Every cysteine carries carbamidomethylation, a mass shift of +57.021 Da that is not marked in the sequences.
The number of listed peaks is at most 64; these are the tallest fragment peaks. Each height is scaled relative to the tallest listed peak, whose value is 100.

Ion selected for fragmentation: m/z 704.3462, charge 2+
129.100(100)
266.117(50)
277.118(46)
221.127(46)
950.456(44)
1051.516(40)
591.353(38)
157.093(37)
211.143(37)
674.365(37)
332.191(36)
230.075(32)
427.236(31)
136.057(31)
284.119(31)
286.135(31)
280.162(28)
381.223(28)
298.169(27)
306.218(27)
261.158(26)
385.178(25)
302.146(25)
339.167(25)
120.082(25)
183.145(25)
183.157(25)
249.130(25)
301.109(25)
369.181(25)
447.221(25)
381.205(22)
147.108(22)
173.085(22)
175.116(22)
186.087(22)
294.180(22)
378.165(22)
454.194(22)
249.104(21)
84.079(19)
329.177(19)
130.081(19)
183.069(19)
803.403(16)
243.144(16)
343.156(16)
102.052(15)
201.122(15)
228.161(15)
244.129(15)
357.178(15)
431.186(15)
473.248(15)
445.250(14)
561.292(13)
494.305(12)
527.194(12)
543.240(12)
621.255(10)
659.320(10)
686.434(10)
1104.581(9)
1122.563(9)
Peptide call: GVEATFELNDANK
Estimated probability: 0.99
Formula: C60H94N16O23; Theoretical neutral mass: 1406.6678 Da; Precursor mass error: +7.2 ppm; Matched intensity: 28%; Bond coverage: 7 of 12; Protein: Nucleotide-binding protein KPN78578_03700 (KPN78578_03700, A6T5G0); Protein positions: 34-46; Protein's organism: Klebsiella pneumoniae; Observed mass: 1406.678 Da; Order taken from the database: G1-E3, E7-N9, N12-K13
Fragment ions: Imm-F at 120.082 | a2+ at 129.100 | y2-H2O+ at 243.144 | y2-NH3+ at 244.129 | y2+ at 261.158 | b3+ at 286.135 | y3+ at 332.191 | b4-H2O+ at 339.167 | b4+ at 357.178 | internal TFE at 378.165 | y4+ at 447.221 | y7+ at 803.403 | y8+ at 950.456 | y9+ at 1051.516 | y10+ at 1122.563

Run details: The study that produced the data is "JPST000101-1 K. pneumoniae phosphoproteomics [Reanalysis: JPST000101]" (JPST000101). Sample organism: Klebsiella pneumoniae. Conditions of this sample: extract: phosphopeptide enrichment. Proteolysis was carried out with trypsin. For these measurements the instrument was TripleTOF 5600.